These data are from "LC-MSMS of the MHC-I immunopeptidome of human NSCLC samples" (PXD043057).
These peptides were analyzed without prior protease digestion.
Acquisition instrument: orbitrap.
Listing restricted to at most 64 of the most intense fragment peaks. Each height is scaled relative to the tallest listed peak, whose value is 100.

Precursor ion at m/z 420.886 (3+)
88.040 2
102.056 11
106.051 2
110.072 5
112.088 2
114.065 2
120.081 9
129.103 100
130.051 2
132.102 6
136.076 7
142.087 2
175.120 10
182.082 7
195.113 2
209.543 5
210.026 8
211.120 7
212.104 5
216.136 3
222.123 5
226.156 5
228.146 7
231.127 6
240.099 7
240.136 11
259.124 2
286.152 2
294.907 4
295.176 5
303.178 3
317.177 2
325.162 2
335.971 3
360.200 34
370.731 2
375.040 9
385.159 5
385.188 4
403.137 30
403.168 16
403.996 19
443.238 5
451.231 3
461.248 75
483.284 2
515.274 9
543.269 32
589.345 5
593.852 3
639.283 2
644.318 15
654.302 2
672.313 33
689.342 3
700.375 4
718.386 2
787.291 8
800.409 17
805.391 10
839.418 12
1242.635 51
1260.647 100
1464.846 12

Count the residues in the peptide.
10 residues.

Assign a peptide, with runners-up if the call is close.
ARWEEKTGQR
Chance of being right: 99%

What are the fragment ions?
imm(E) 102.056
imm(R-NH3) 112.088
y1 175.120
b2-NH3 211.120
y4-H2O²⁺ 222.123
b2 228.146
y4²⁺ 231.127
y2-NH3 286.152
y5²⁺ 295.176
y2 303.178
y3 360.200
y4-H2O 443.238
b7²⁺ 451.231
y4 461.248
a4 515.274
b4 543.269
y5 589.345
a5 644.318
b5-H2O 654.302
b5 672.313
y6-H2O 700.375
y6 718.386
b6 800.409
prec 1260.647